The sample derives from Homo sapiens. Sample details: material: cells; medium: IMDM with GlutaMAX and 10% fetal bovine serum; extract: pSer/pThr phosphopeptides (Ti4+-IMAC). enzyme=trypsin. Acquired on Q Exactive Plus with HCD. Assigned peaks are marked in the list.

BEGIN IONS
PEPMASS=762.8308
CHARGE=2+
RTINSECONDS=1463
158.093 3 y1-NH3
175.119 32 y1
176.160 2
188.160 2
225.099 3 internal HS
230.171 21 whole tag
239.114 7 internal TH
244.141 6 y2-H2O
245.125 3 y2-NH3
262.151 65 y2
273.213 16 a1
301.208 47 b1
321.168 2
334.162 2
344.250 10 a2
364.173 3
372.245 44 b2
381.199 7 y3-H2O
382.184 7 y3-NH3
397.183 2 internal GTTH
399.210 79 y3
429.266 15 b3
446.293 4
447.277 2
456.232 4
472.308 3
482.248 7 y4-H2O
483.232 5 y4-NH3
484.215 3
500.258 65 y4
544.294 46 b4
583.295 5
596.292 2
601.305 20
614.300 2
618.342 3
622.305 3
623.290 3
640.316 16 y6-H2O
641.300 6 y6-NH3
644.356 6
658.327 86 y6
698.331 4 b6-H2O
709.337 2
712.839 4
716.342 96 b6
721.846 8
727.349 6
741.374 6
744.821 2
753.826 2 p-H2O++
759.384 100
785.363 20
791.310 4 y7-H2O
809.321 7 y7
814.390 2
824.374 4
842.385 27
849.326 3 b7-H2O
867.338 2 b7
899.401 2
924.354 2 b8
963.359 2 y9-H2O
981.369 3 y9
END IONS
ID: (tmt)-AAGDGDC(triox)GTTHSR (confidence 90%)
Mods: a TMT 6/10/11-plex tag on the N-terminus and trioxidation on C7
Elemental formula: C54[13C]4H94N19[15N]O26S
Calculated monoisotopic mass: 1523.6473 Da
Error: -0.2 ppm
Matched intensity: 74%
Cleavages seen: 11 of 12
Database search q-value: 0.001
Precursor neutral mass: 1523.647 Da